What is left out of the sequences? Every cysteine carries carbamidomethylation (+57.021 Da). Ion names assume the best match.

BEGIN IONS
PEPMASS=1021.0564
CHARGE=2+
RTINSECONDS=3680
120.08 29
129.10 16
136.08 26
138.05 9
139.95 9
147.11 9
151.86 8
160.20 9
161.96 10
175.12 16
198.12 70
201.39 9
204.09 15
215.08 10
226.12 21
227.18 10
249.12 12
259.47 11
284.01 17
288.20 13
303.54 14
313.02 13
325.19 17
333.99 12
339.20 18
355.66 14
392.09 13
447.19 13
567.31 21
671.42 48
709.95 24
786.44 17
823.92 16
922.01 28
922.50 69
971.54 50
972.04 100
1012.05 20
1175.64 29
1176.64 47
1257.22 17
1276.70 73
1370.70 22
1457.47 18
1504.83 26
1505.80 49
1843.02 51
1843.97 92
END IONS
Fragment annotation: immonium F (120.08) | y(1) (175.12) | y(2) (288.20) | internal VPQ (325.19) | internal PQI (339.20) | internal PQIEV (567.31) | y(6) (671.42) | y(7) (786.44) | y(16)^2+ (922.01) | y(17)^2+ (971.54) | y(17)^2+ M+1 (972.04) | prec-18^2+ (1012.05) | y(10) (1175.64) | y(11) (1276.70) | b(12) (1370.70) | y(16) (1843.02)
Candidates, best first:
1. (+42.01)-GVPQIEVTFEIDVNGILR - 0.90
PTMs: acetylation on the N-terminus; Theoretical neutral mass: 2040.0892 Da; Explained intensity: 44%; Bonds covered: 8 of 17; Species: Homo sapiens; Observed mass: 2040.098 Da

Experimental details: Sample from Homo sapiens. enzyme=trypsin. Peptides were fragmented with HCD.